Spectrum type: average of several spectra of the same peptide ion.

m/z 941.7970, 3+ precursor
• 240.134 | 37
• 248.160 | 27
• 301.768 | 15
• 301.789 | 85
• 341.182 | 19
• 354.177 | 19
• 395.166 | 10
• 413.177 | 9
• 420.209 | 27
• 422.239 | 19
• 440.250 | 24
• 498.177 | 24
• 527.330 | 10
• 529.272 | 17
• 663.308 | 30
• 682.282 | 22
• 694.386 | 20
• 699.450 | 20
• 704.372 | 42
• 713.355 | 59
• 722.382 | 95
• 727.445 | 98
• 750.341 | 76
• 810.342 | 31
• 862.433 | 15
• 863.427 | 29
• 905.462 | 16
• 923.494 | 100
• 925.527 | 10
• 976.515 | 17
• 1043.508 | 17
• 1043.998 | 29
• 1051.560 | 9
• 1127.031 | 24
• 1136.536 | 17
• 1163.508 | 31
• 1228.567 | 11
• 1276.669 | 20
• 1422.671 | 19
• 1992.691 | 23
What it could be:
#1 RVASISLPTSC[+57.0215]ASAGTQC[+57.0215]LISGWGN[+0.9840]TK (highly likely, 90%)
PTMs: carbamidomethylation on C11, carbamidomethylation on C18 and deamidation on N25; Chemical formula: C118H195N35O41S2; Calculated mass: 2822.3691 Da; Stretches of unproven order: R1-I5, S6-L7, P8-A14, G15-Q17, G22-W23, G24-N25, T26-K27
Assignments:
248.160 y2
420.209 y4
663.308 y6
750.341 y7
863.427 y8
976.515 y9
1136.536 y10
1422.671 y13
527.330 b5
727.445 b7
699.450 a7

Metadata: Source species: Escherichia coli. Spectra were acquired by HCD fragmentation.